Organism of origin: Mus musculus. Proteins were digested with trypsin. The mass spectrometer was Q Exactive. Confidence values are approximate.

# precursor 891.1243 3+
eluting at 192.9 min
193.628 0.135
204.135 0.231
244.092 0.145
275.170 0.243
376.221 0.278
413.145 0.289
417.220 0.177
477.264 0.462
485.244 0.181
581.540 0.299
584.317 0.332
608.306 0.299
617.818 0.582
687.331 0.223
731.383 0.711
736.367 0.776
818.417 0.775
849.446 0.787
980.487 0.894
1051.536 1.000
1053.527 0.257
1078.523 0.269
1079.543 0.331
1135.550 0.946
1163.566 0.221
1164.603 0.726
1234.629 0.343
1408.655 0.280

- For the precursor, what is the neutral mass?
  Applying (m/z − 1.00728) × 3 yields 2670.351 Da.

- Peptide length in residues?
  Residue count: 25.

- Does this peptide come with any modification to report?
  None to report.

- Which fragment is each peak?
  204.135: y2 +GK, 275.170: y3 +A, 376.221: y4 +T, 477.264: y5 +T, 608.306: y6 +M, 736.367: y7 +Q, 849.446: y8 +L, 980.487: y9 +M, 1051.536: y10 +A, 1164.603: y11 +L, 485.244: b4, 584.317: b5 +V, 731.383: b6 +F, 818.417: b7 +S, 1078.523: b9 +PY, 1135.550: b10 +G, 1234.629: b11 +V, 617.818: b11++

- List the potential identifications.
  DRNVVFSPYGVSSVLAMLQMTTAGK
Estimated confidence: firm, 99%

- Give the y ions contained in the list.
  y2, y3, y4, y5, y6, y7, y8, y9, y10 and y11.

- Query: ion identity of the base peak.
  m/z 1051.536: y10, the last 10 residues (AMLQMTTAGK), charge 1+.

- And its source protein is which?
  Plasminogen activator inhibitor 1 (Serpine1, P22777), residues 52 to 76.

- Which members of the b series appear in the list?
  b4, b5, b6, b7, b9, b10 and b11.